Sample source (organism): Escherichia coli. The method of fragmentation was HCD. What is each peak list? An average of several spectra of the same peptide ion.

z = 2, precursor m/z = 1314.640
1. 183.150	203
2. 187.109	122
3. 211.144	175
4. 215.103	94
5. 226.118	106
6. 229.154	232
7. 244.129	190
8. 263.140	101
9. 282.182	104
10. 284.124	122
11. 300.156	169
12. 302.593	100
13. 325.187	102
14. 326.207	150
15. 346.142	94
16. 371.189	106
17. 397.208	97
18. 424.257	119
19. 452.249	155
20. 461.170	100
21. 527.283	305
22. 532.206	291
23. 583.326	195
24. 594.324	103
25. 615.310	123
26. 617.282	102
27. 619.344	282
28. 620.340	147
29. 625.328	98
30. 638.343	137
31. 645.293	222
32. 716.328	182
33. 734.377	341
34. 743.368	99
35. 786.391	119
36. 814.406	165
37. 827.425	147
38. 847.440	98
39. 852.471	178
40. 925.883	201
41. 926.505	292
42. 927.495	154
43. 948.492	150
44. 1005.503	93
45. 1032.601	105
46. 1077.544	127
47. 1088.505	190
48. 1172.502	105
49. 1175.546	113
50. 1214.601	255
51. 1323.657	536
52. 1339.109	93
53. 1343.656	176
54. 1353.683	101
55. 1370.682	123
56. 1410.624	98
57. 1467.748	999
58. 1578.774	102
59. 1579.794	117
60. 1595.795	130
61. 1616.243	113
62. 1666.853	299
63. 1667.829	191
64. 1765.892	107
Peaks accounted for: y5 = 619.344; y6 = 734.377; y7 = 847.440; y8 = 948.492; y9 = 1077.544; y10 = 1214.601; y12 = 1370.682; y13 = 1467.748; y14 = 1595.795; y15 = 1666.853; y16 = 1765.892; b19++ = 1005.503; y12-NH3 = 1353.683; y14-NH3 = 1578.774; b7-H2O = 716.328; internal-EVA = 300.156; y5 iso1 = 620.340; y14-NH3 iso1 = 1579.794; y15 iso1 = 1667.829
Top candidate: AGFAC[+57.0215]LNEVAQPGVHETLDELTTR
Confidence: 0.90
Other contenders: none found
Mods: carbamidomethylation on C5
Formula: C112H178N32O39S
Intensity explained: 37%
Protein match: Glutamate-1-semialdehyde 2,1-aminomutase (hemL, P23893)
Position in protein: 307-330
Organism: Escherichia coli